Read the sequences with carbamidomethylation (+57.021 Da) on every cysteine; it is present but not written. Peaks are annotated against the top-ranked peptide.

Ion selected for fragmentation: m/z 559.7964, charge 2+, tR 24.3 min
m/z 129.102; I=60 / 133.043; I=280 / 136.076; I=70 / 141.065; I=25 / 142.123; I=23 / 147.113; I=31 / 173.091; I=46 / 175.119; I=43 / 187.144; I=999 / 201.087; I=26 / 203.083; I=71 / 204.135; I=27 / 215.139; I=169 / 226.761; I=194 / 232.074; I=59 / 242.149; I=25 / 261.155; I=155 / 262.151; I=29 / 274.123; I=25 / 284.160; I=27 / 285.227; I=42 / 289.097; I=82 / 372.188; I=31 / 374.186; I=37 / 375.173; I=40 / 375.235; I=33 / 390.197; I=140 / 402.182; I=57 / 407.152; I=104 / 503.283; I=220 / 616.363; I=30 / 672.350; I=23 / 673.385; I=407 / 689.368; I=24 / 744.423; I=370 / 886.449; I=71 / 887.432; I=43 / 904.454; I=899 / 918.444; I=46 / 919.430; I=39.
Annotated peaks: y1 = 147.113 | y2 = 204.135 | y3 = 261.155 | y4 = 390.197 | y5 = 503.283 | y6 = 616.363 | y7 = 673.385 | y8 = 744.423 | y9 = 904.454 | b2 = 215.139 | b3 = 375.173 | y1-H2O = 129.102 | y4-H2O = 372.188 | y9-H2O = 886.449 | y9-NH3 = 887.432 | a2 = 187.144 | internal-CA = 232.074 | internal-AGI = 242.149 | internal-LC = 274.123 | internal-CAG = 289.097 | internal-LCAG = 402.182 | imm(C(cam)) = 133.043
Plausible peptides:
* TLCAGILEGGK (0.99)
Molecular formula: C47H83N13O16S
Precursor mass error: -1.7 ppm
Backbone bonds with an ion: 9 of 10
Precursor neutral mass: 1117.578 Da

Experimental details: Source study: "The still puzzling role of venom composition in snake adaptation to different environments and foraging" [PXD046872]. Conditions of this sample: material: venom (pooled per species); extract: in-solution tryptic digest (FASP); setting: wild-caught, Amazon rainforest. Digested with trypsin. The spectra were recorded on Orbitrap Exploris 480.